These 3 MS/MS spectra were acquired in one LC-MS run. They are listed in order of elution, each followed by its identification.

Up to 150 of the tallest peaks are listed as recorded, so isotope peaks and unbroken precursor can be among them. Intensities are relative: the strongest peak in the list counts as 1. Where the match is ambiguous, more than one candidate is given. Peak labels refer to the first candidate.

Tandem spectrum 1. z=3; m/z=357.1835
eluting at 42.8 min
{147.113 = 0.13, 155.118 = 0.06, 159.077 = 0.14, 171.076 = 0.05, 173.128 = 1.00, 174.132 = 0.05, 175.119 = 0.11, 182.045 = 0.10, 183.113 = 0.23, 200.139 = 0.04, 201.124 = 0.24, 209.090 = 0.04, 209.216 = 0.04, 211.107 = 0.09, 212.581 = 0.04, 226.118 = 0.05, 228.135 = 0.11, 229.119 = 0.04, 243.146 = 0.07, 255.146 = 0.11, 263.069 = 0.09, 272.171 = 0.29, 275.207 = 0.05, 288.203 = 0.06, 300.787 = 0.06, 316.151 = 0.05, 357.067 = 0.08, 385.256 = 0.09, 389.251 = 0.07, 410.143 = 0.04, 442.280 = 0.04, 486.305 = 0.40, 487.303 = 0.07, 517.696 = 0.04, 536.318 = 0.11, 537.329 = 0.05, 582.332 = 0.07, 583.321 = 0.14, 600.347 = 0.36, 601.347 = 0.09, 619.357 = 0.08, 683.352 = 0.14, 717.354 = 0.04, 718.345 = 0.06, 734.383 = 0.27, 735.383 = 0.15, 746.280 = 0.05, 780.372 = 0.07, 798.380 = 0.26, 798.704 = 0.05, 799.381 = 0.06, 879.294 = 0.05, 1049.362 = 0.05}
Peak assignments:
y1 +K 147.113
y2 +K 275.207
y3 +N 389.251
y4 +F 536.318
y5 +M[+15.9949] 683.352
y6 +D 798.380
b2 +AS 159.077
y5-CH4SO 619.357
y6-CH4SO 734.383
y6-H2O 780.372
y6-CH4SO isotope 735.383
y6 isotope 799.381
Candidates:
* ASLDM[+15.9949]FNKK 0.99
PTMs: oxidation on M5 | Chemical formula: C46H76N12O15S | Mass error: +1.2 ppm | Matched intensity: 24% | Bond coverage: 7 of 8 | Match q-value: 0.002 | Order not shown by the fragments: A1-S2

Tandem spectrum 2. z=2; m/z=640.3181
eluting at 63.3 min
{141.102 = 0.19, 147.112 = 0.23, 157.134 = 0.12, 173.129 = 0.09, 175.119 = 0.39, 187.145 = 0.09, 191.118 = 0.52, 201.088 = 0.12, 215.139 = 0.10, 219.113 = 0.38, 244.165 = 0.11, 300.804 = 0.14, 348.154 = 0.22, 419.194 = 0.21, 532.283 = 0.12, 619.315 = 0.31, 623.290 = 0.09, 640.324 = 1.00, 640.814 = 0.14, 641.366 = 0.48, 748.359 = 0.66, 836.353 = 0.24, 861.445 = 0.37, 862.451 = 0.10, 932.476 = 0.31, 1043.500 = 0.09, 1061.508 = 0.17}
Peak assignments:
y1 +R 175.119
y6 619.315
y8 +IE 861.445
y9 +A 932.476
y10 +E 1061.508
b2 +AF 219.113
b3 +E 348.154
b4 +A 419.194
b5 +I 532.283
b7 +ES 748.359
y10-H2O 1043.500
a2 191.118
int(EA) 201.088
y8 isotope 862.451
Candidates:
* AFEAIESAQSAR 0.99
PTMs: none | Chemical formula: C54H86N16O20 | Mass error: +1.0 ppm | Matched intensity: 57% | Bond coverage: 7 of 11 | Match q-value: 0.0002 | Order not shown by the fragments: A1-F2, A8-A11

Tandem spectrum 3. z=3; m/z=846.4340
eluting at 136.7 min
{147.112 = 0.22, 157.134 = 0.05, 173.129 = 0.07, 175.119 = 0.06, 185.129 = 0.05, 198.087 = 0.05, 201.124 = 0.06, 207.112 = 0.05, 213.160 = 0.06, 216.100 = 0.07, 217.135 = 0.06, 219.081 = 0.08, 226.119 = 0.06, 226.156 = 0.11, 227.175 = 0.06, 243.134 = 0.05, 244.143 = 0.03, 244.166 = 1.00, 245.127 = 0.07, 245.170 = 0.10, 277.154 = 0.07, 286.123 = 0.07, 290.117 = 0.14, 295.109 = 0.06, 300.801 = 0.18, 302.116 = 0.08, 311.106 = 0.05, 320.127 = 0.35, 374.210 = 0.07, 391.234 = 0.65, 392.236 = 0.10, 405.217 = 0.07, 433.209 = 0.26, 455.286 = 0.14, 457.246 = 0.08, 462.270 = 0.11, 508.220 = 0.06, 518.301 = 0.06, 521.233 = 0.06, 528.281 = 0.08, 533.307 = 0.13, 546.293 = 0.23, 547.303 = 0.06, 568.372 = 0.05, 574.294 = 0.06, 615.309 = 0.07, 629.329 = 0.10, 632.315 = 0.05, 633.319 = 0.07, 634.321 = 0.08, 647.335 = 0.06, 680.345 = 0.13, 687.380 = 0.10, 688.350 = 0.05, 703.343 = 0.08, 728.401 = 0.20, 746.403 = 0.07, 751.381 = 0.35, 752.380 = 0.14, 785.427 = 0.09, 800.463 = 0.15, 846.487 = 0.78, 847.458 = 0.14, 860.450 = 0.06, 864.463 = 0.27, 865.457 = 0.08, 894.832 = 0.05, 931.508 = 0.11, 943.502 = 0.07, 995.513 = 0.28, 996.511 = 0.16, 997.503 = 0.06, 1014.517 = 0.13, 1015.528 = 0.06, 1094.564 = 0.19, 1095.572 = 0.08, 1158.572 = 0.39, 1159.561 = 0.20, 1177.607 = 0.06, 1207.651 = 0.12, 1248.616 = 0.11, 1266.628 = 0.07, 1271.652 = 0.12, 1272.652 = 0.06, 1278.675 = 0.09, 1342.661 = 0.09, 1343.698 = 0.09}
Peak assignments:
y1 +K 147.112
y2 +P 244.166
y3 +F 391.234
y4 +A 462.270
y5 +A 533.307
y6 +M[+15.9949] 680.345
y7 +A 751.381
y8 +L 864.463
y9 +M 995.513
y10 +Y 1158.572
y11 +I 1271.652
b3 +ATM[+15.9949] 320.127
b4 +L 433.209
b5 +L 546.293
b6 +T 647.335
b7 +V 746.403
b9 +GG 860.450
b13 1266.628
y2-H2O 226.156
y3-NH3 374.210
y7-CH4SO 687.380
y8-CH4SO 800.463
y9-CH4SO 931.508
y10-CH4SO 1094.564
y11-CH4SO 1207.651
b3-H2O 302.116
b5-H2O 528.281
b6-H2O 629.329
b7-H2O 728.401
b8-H2O 785.427
b10-H2O 943.502
b11-H2O 1014.517
b12-H2O 1177.607
b13-H2O 1248.616
a4 405.217
a5 518.301
int(AI-CO) 157.134
int(TV-CO) 173.129
int(AI) 185.129
int(TV) 201.124
int(FP-CO) 217.135
int(AM[+15.9949]) 219.081
int(LL) 227.175
int(FP) 245.127
int(IY) 277.154
int(AM[+15.9949]A) 290.117
int(YM) 295.109
y2 isotope 245.170
y3 isotope 392.236
y7 isotope 752.380
y9 isotope 996.511
b11-H2O isotope 1015.528
y10-CH4SO isotope 1095.572
y11 isotope 1272.652
Candidates:
* ATM[+15.9949]LLTVGGTAYAIYMLAM[+15.9949]AAFPK 0.99
PTMs: oxidation on M3 and oxidation on M19 | Chemical formula: C116H185N25O32S3 | Mass error: +0.9 ppm | Matched intensity: 72% | Bond coverage: 17 of 23 | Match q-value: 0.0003 | Order not shown by the fragments: A1-M3, T10-A13

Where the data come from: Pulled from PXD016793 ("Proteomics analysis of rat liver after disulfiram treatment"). The sample material stems from Rattus norvegicus. The sample: strain: Sprague-Dawley; material: liver; treatment: none (standard diet alone); dose: 0 mg/kg body weight; medium: standard diet; time: 12 weeks. Protease for the digest: trypsin. The peptide ions were fragmented by HCD; the mass spectrometer was Q Exactive.